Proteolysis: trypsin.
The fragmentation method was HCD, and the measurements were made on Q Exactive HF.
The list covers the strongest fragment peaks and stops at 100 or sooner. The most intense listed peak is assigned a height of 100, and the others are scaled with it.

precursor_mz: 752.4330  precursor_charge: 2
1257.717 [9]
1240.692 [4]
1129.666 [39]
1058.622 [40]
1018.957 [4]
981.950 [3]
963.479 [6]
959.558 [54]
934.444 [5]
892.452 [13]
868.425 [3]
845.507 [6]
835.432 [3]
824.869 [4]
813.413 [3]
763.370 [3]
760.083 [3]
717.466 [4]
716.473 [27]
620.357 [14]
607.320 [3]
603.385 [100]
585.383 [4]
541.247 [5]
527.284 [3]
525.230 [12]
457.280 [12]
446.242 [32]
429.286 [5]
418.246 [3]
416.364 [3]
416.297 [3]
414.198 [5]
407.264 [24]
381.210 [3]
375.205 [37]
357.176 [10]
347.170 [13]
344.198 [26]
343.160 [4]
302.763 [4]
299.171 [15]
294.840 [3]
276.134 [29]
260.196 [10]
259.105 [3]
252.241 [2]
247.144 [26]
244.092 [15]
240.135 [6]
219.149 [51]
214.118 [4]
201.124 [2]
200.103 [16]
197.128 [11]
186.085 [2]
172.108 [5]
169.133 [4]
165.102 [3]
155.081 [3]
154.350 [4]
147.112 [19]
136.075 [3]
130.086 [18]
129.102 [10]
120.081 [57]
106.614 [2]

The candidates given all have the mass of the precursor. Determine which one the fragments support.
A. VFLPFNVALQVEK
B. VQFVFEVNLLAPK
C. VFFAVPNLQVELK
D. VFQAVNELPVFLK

Candidate D: VFQAVNELPVFLK.

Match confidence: confident, 99%
Ion assignments: 120.08: imm(F); 129.10: y1-H2O; 130.09: y1-NH3; 147.11: y1; 169.13: int PV-CO; 172.11: int QA-CO; 197.13: int PV; 200.10: int QA; 214.12: int VN; 219.15: a2; 244.09: int NE; 247.14: b2; 260.20: y2; 276.13: int FQ; 299.17: int QAV; 343.16: int VNE; 344.20: int PVF; 347.17: int FQA; 357.18: int NEL; 375.21: b3; 407.26: y3; 414.20: int AVNE; 418.25: a4; 446.24: b4; 457.28: int LPVF; 603.39: y5; 620.36: y11-H2O++; 716.47: y6; 845.51: y7; 959.56: y8; 1058.62: y9; 1129.67: y10; 1240.69: y11-NH3; 1257.72: y11